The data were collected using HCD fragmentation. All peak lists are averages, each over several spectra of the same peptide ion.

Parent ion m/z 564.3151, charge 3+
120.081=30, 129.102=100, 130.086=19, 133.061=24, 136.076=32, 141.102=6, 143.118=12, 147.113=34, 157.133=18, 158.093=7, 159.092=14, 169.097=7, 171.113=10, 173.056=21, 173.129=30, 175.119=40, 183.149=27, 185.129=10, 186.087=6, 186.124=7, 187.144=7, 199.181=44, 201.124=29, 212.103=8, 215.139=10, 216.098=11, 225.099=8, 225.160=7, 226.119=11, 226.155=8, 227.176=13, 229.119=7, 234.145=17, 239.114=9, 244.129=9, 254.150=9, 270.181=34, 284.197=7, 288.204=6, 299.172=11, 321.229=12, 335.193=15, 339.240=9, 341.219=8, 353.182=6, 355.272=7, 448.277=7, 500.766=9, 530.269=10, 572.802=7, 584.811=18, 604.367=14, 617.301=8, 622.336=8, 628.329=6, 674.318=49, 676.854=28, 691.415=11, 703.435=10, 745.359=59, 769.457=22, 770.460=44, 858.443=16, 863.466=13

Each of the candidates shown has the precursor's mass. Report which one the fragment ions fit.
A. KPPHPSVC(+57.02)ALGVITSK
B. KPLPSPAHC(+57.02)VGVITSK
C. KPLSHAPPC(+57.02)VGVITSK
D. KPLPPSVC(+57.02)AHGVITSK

B, namely KPLPSPAHC(+57.02)VGVITSK. How many b and y ions match? 8 for A, 16 for B, 12 for C and 11 for D.

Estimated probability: 99%
Fragment ions: 147.113 (y1), 234.145 (y2), 335.193 (y3), 448.277 (y4), 604.367 (y6), 703.435 (y7), 863.466 (y8), 500.766 (y9++), 584.811 (y11++), 628.329 (y12++), 676.854 (y13++), 226.155 (b2), 339.240 (b3), 691.415 (b7), 572.802 (b11++), 622.336 (b12++), 129.102 (y1-H2O), 130.086 (y1-NH3), 321.229 (b3-H2O), 270.181 (GVI internal), 353.182 (PSPA internal)